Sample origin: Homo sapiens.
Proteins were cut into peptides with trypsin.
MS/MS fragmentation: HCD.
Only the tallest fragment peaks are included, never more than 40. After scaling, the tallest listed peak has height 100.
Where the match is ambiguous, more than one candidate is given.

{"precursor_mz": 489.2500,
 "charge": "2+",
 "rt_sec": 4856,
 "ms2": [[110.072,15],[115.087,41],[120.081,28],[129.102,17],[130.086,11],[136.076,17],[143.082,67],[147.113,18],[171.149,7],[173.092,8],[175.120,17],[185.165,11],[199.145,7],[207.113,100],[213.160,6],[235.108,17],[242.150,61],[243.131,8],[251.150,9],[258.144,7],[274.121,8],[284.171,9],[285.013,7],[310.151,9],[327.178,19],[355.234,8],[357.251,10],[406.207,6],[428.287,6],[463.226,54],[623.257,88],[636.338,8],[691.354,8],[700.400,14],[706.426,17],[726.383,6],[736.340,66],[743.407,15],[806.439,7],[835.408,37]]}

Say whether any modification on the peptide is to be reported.
Yes, it bears carbamylation on the N-terminus and carbamidomethylation on C4.

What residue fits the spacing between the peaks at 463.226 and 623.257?
They sit 160.031 apart, and that matches cysteine (C) with carbamidomethylation (residue mass 160.031).

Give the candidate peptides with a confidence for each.
(+43.01)-VVLC(+57.02)GGSSR
Certainty: high

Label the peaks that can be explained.
- 175.12: y1
- 406.21: y4
- 463.23: y5
- 623.26: y6
- 736.34: y7
- 835.41: y8
- 143.08: b1
- 242.15: b2
- 355.23: b3
- 115.09: a1
- 185.17: VL-CO internal
- 213.16: VL internal
- 274.12: LC(+57.02) internal

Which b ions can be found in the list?
b1, b2 and b3.

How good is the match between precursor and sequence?
Compared with the calculated m/z (489.2453), the error amounts to +9.6 ppm.